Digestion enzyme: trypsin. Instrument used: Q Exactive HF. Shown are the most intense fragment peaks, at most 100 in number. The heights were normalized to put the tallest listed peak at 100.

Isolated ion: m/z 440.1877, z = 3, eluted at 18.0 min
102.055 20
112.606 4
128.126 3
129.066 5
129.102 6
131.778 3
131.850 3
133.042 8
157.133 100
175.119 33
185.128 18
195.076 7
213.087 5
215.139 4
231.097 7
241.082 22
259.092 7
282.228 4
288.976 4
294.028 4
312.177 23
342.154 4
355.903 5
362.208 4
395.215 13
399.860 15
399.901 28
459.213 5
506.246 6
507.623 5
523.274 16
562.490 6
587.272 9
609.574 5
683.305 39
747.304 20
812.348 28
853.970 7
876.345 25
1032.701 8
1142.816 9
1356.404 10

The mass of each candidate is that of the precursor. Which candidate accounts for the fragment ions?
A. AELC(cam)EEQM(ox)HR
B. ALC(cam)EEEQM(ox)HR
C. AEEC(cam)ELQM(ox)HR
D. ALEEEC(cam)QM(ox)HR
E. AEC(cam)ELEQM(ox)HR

D. For the b and y ions, the match counts are 4 for A, 5 for B, 4 for C, 7 for D and 4 for E.

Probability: 99%
Labelled peaks: 175.119: y1, 312.177: y2, 459.213: y3, 587.272: y4, 747.304: y5, 876.345: y6, 185.128: b2, 395.215: y3-CH4SO, 523.274: y4-CH4SO, 683.305: y5-CH4SO, 812.348: y6-CH4SO, 157.133: a2, 231.097: internal-EE-CO, 241.082: internal-EE-H2O, 259.092: internal-EE, 102.055: Imm-E, 133.042: Imm-C(cam)